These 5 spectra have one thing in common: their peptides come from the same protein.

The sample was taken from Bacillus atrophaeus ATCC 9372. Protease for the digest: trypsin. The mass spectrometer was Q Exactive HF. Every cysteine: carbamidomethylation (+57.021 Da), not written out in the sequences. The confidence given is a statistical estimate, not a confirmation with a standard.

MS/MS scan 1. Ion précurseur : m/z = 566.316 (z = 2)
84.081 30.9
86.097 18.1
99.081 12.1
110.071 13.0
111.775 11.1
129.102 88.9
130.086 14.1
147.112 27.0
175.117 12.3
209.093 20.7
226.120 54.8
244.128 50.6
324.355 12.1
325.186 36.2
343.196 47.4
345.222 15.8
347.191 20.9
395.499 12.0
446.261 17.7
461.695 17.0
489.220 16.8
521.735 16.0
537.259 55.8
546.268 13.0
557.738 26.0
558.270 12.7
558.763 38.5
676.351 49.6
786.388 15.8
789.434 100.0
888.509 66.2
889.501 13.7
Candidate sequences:
* DKVLTEVAEK (0.99)
Peaks accounted for:
84.081 immonium K-17
86.097 immonium L/I
129.102 y1-18
130.086 y1-17
147.112 y1
226.120 b2-18
244.128 b2
325.186 b3-18
343.196 b3
347.191 y3
446.261 y4
558.270 y5-17
676.351 y6
789.434 y7
888.509 y8

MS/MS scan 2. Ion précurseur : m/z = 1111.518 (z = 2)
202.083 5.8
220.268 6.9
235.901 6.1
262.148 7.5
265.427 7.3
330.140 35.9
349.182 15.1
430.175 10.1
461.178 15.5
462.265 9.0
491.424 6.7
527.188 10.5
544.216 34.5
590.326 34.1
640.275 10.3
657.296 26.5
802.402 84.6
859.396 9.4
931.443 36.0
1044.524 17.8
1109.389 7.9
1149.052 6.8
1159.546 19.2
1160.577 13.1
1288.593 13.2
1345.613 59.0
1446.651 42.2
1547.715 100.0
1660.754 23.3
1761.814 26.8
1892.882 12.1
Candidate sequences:
* NSQMTITTGEDIEPDQLSSR (0.99)
Peaks accounted for:
202.083 b2
262.148 y2
330.140 b3
349.182 y3
461.178 b4
462.265 y4
544.216 b5-18
590.326 y5
657.296 b6-18
802.402 y7
859.396 b8-18
931.443 y8
1044.524 y9
1159.546 y10
1288.593 y11
1345.613 y12
1446.651 y13
1547.715 y14
1892.882 y17

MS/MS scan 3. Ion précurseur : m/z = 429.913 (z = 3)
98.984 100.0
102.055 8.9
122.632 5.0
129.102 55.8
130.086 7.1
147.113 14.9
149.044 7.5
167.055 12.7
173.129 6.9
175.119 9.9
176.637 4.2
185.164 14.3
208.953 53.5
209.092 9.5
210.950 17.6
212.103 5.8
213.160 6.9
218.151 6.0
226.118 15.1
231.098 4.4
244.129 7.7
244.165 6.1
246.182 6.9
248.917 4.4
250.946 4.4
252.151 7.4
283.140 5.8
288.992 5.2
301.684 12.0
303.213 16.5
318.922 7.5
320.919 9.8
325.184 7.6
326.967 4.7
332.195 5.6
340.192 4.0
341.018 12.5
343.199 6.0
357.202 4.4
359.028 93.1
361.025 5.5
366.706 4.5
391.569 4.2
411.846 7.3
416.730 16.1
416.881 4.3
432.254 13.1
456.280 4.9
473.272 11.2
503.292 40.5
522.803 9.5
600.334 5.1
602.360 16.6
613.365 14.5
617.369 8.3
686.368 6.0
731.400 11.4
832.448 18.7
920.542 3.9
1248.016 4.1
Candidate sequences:
* DKVLTEVAEKR (0.99)
Peaks accounted for:
102.055 immonium E
175.119 y1
226.118 b2-18
244.129 b2
252.151 y4^2+
301.684 y5^2+
303.213 y2
325.184 b3-18
343.199 b3
357.202 y6-18^2+
391.569 y10^3+
416.730 y7^2+
432.254 y3
456.280 b4
473.272 y8^2+
503.292 y4
522.803 y9^2+
602.360 y5
686.368 b6
731.400 y6
832.448 y7

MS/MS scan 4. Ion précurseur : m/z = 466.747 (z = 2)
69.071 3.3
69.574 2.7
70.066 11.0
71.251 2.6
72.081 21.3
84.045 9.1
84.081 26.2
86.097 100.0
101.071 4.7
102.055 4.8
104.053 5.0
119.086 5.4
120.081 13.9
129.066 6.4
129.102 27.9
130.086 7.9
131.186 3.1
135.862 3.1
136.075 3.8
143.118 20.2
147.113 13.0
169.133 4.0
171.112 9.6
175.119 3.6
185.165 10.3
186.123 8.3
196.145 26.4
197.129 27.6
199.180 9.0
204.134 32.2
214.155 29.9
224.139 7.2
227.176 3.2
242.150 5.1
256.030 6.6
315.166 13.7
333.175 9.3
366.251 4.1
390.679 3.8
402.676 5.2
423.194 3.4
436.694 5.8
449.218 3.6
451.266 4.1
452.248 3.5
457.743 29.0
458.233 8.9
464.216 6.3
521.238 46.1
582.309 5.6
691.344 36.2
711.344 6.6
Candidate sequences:
* QIGLGMEGK (0.99)
Peaks accounted for:
84.045 immonium E-18
84.081 immonium K-17
86.097 immonium L/I
101.071 a1
102.055 immonium E
104.053 immonium M
129.102 y1-18
130.086 y1-17
143.118 int. IG-28
147.113 y1
171.112 int. IG
186.123 y2-18
204.134 y2
214.155 a2
224.139 b2-18
242.150 b2
315.166 y3-18
333.175 y3
451.266 b5-18
452.248 b5-17
457.743 precursor-18^2+
458.233 precursor-17^2+
464.216 y4
521.238 y5
582.309 b6-18
691.344 y7
711.344 b7-18

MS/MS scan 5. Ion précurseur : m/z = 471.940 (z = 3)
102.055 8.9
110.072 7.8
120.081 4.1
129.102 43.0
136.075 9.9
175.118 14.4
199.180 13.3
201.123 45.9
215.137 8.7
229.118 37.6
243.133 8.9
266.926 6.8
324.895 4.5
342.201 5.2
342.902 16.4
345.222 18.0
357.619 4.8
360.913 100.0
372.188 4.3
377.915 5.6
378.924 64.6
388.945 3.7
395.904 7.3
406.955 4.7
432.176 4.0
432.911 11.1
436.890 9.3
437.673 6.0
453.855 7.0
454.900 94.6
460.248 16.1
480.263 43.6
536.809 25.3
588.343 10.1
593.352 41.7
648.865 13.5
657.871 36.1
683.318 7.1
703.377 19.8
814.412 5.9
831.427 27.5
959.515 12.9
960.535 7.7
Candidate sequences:
* VELIKQDKDAVR (0.99)
Peaks accounted for:
102.055 immonium E
175.118 y1
201.123 a2
215.137 int. EL-28
229.118 b2
243.133 int. EL
342.201 b3
345.222 y3
372.188 int. KQD
395.904 y10^3+
460.248 y4
480.263 y8^2+
536.809 y9^2+
588.343 y5
593.352 y10^2+
648.865 y11-18^2+
657.871 y11^2+
703.377 y6
814.412 y7-17
831.427 y7
959.515 y8

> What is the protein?
Transcription-repair-coupling factor (mfd, A0ABN3ZH94).

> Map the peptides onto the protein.
NSQMTITTGEDIEPDQLSSR (137-156), DKVLTEVAEK (942-951), DKVLTEVAEKR (942-952), VELIKQDKDAVR (1094-1105), QIGLGMEGK (1131-1139).

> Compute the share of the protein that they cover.
The sequence coverage is 52 of 1177 residues, equal to 4%.